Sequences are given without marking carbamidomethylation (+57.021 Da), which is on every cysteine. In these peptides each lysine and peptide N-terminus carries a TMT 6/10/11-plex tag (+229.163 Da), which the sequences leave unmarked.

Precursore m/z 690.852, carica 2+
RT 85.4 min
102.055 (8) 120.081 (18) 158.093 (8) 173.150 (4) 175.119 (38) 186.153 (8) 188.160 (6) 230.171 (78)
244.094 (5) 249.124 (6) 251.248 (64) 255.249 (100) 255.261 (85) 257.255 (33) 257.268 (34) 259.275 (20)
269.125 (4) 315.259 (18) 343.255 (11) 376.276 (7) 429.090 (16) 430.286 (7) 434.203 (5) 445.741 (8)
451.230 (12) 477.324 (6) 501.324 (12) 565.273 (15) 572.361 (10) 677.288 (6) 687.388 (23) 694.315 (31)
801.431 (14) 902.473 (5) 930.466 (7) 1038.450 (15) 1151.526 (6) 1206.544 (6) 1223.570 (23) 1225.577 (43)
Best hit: ISAADNEFER [0.99]
Mods: only the fixed ones
Molecular formula: C56[13C]4H94N15[15N]O21
Explained intensity: 40%
Bond coverage: 8 of 9
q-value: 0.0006
Measured neutral mass: 1379.689 Da
Fragment matches:
  175.119 y1
  451.230 y3
  694.315 y5
  1038.450 y9
  343.255 b1
  430.286 b2
  501.324 b3
  572.361 b4
  687.388 b5
  801.431 b6
  930.466 b7
  158.093 y1-NH3
  434.203 y3-NH3
  677.288 y5-NH3
  315.259 a1
  902.473 a7
  102.055 imm E
  120.081 imm F
  230.171 cleaved tag

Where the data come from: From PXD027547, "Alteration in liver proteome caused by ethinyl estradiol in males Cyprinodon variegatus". The material is from Cyprinodon variegatus. Conditions of this sample: run type: fraction series; material: liver; sex: male; TMT mix: 5 ethinyl estradiol 100 ng/L pools and 5 solvent control (DMSO) pools; time: 7 days exposure. Protease for the digest: trypsin. The spectra were recorded on LTQ Orbitrap Elite.